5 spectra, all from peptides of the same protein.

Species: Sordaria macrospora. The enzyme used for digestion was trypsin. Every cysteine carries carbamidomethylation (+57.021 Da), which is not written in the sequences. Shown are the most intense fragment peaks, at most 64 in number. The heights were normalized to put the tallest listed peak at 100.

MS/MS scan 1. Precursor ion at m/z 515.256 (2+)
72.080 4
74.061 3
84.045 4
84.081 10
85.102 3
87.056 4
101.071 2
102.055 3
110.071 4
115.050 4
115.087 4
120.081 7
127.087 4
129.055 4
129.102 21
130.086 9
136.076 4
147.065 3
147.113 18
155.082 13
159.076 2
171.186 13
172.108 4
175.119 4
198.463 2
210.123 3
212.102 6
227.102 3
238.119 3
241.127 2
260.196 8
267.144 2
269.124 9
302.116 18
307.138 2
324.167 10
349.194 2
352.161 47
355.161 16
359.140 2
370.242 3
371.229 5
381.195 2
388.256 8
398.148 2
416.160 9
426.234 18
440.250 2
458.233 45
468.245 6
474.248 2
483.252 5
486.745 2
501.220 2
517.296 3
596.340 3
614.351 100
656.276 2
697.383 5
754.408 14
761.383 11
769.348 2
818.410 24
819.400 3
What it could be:
1. GGPGM[+15.9949]PEQLK, probability 99%
Fragment matches:
* 147.113 = y1 +K
* 260.196 = y2 +L
* 388.256 = y3 +Q
* 517.296 = y4 +E
* 614.351 = y5 +P
* 761.383 = y6 +M[+15.9949]
* 381.195 = y6²⁺
* 818.410 = y7 +G
* 458.233 = y8²⁺ +P
* 486.745 = y9²⁺ +G
* 115.050 = b2 +GG
* 212.102 = b3 +P
* 269.124 = b4 +G
* 416.160 = b5 +M[+15.9949]
* 129.102 = y1-H2O
* 130.086 = y1-NH3
* 370.242 = y3-H2O
* 371.229 = y3-NH3
* 596.340 = y5-H2O
* 697.383 = y6-CH4SO
* 754.408 = y7-CH4SO
* 426.234 = y8-CH4SO²⁺
* 352.161 = b5-CH4SO
* 398.148 = b5-H2O
* 819.400 = b9-CH4SO
* 87.056 = a2
* 241.127 = a4
* 127.087 = GP-CO internal
* 155.082 = GP internal
* 227.102 = PE internal
* 302.116 = PGM[+15.9949] internal
* 355.161 = PEQ internal
* 359.140 = GPGM[+15.9949] internal
* 468.245 = PEQL internal
* 84.045 = immonium E-H2O
* 84.081 = immonium K-NH3
* 101.071 = immonium Q
* 102.055 = immonium E

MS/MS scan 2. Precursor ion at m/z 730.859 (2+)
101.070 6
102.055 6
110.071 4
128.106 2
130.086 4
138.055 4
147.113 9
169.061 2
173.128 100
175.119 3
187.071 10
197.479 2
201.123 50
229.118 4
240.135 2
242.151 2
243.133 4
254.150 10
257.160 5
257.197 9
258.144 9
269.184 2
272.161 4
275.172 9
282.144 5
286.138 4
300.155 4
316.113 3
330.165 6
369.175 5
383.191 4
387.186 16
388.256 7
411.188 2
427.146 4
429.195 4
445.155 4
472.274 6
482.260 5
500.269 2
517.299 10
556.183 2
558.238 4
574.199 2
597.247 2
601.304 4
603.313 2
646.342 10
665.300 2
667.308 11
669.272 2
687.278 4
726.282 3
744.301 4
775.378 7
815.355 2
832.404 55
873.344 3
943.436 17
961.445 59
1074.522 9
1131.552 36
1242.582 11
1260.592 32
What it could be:
1. TVEGIEGEEEIQK, probability 99%
Fragment matches:
* 147.113 = y1 +K
* 275.172 = y2 +Q
* 388.256 = y3 +I
* 517.299 = y4 +E
* 646.342 = y5 +E
* 775.378 = y6 +E
* 832.404 = y7 +G
* 961.445 = y8 +E
* 1074.522 = y9 +I
* 1131.552 = y10 +G
* 1260.592 = y11 +E
* 201.123 = b2 +TV
* 330.165 = b3 +E
* 387.186 = b4 +G
* 500.269 = b5 +I
* 130.086 = y1-NH3
* 257.160 = y2-H2O
* 258.144 = y2-NH3
* 943.436 = y8-H2O
* 1242.582 = y11-H2O
* 369.175 = b4-H2O
* 482.260 = b5-H2O
* 173.128 = a2
* 472.274 = a5
* 169.061 = EG-H2O internal
* 187.071 = EG internal
* 229.118 = VE internal
* 242.151 = IQ internal
* 243.133 = IE internal
* 282.144 = EGI-H2O internal
* 286.138 = VEG internal
* 300.155 = EGI internal
* 316.113 = EGE internal
* 429.195 = EGIE internal
* 445.155 = EGEE internal
* 101.070 = immonium Q
* 102.055 = immonium E

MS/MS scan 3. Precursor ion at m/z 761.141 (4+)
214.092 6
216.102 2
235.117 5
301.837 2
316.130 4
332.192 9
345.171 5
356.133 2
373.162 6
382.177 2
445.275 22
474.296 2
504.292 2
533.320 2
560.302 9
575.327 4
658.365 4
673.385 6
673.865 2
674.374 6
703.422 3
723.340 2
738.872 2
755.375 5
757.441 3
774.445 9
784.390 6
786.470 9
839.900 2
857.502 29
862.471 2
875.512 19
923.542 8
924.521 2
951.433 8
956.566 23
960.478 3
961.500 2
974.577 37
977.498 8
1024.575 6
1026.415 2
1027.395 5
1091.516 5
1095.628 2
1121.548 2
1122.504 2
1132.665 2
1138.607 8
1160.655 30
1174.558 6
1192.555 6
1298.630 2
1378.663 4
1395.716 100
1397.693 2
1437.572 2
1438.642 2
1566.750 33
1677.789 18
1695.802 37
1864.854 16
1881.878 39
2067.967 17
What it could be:
1. KAPHVGIATVWWEGNPCNTHLLDLGQK, probability 99%
Fragment matches:
* 332.192 = y3 +GQK
* 445.275 = y4 +L
* 560.302 = y5 +D
* 673.385 = y6 +L
* 786.470 = y7 +L
* 1024.575 = y9 +TH
* 1138.607 = y10 +N
* 1395.716 = y12 +PC
* 755.375 = y13²⁺ +N
* 1566.750 = y14 +G
* 1695.802 = y15 +E
* 1881.878 = y16 +W
* 2067.967 = y17 +W
* 533.320 = b5
* 703.422 = b7 +GI
* 875.512 = b9 +AT
* 974.577 = b10 +V
* 1160.655 = b11 +W
* 673.865 = b12²⁺ +W
* 1378.663 = y12-NH3
* 1677.789 = y15-H2O
* 839.900 = y15-NH3²⁺
* 1864.854 = y16-NH3
* 757.441 = b8-NH3
* 857.502 = b9-H2O
* 956.566 = b10-H2O
* 1132.665 = a11
* 235.117 = PH internal
* 316.130 = WE internal
* 345.171 = WW-CO internal
* 373.162 = WW internal
* 504.292 = PHVGI internal
* 575.327 = PHVGIA internal

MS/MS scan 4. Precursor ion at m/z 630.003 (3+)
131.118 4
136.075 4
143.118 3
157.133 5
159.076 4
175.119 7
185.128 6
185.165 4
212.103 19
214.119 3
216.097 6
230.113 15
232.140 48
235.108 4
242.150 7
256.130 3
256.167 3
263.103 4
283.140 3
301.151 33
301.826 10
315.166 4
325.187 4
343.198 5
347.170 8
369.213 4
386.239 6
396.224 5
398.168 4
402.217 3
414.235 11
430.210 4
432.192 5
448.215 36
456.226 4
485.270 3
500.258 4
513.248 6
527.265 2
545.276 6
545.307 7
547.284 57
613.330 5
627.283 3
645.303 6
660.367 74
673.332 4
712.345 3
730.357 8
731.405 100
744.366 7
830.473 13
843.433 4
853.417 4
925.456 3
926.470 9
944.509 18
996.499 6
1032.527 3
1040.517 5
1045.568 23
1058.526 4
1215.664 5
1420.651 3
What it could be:
1. ASAAIMGAGLTNVALVTDGR, probability 99%
Fragment matches:
* 175.119 = y1 +R
* 232.140 = y2 +G
* 347.170 = y3 +D
* 448.215 = y4 +T
* 547.284 = y5 +V
* 660.367 = y6 +L
* 731.405 = y7 +A
* 830.473 = y8 +V
* 944.509 = y9 +N
* 1045.568 = y10 +T
* 1215.664 = y12 +GL
* 159.076 = b2 +AS
* 230.113 = b3 +A
* 301.151 = b4 +A
* 414.235 = b5 +I
* 545.276 = b6 +M
* 673.332 = b8 +GA
* 730.357 = b9 +G
* 843.433 = b10 +L
* 1058.526 = b12 +TN
* 216.097 = y4-NH3²⁺
* 212.103 = b3-H2O
* 283.140 = b4-H2O
* 396.224 = b5-H2O
* 527.265 = b6-H2O
* 712.345 = b9-H2O
* 926.470 = b11-H2O
* 1040.517 = b12-H2O
* 386.239 = a5
* 157.133 = AI-CO internal
* 185.128 = AI internal
* 214.119 = NV internal
* 242.150 = AGL internal
* 256.167 = AAI internal
* 315.166 = TNV internal
* 343.198 = SAAI internal

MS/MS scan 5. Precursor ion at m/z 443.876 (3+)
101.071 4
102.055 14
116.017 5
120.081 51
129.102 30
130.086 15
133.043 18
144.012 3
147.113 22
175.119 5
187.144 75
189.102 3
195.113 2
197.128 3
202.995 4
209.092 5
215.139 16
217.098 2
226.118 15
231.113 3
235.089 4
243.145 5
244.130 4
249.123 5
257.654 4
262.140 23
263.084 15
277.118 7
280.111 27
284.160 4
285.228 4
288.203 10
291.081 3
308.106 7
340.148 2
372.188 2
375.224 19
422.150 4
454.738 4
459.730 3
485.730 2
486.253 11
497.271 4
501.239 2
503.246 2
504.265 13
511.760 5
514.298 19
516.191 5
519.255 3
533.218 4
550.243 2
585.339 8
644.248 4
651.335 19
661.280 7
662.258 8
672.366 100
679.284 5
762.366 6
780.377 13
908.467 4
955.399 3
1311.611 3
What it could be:
1. CFNKEFELDK, probability 99%
Fragment matches:
* 147.113 = y1 +K
* 262.140 = y2 +D
* 375.224 = y3 +L
* 504.265 = y4 +E
* 651.335 = y5 +F
* 780.377 = y6 +E
* 908.467 = y7 +K
* 454.738 = y7²⁺
* 511.760 = y8²⁺ +N
* 308.106 = b2 +CF
* 422.150 = b3 +N
* 550.243 = b4 +K
* 679.284 = b5 +E
* 340.148 = b5²⁺
* 955.399 = b7 +FE
* 129.102 = y1-H2O
* 130.086 = y1-NH3
* 244.130 = y2-H2O
* 486.253 = y4-H2O
* 762.366 = y6-H2O
* 503.246 = y8-NH3²⁺
* 533.218 = b4-NH3
* 661.280 = b5-H2O
* 662.258 = b5-NH3
* 133.043 = a1
* 280.111 = a2
* 243.145 = NK internal
* 249.123 = EF-CO internal
* 277.118 = EF internal
* 372.188 = NKE internal
* 519.255 = FNKE internal
* 102.055 = immonium E
* 120.081 = immonium F

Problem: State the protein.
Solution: dihydroxy-acid dehydratase (SMACR_02039, A0A8S8ZSF6).

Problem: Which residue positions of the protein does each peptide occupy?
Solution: KAPHVGIATVWWEGNPCNTHLLDLGQK (77-103), CFNKEFELDK (464-473), GGPGMPEQLK (498-507), ASAAIMGAGLTNVALVTDGR (508-527), TVEGIEGEEEIQK (573-585).

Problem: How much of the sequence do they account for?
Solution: They account for 80 of the protein's 629 residues (13%).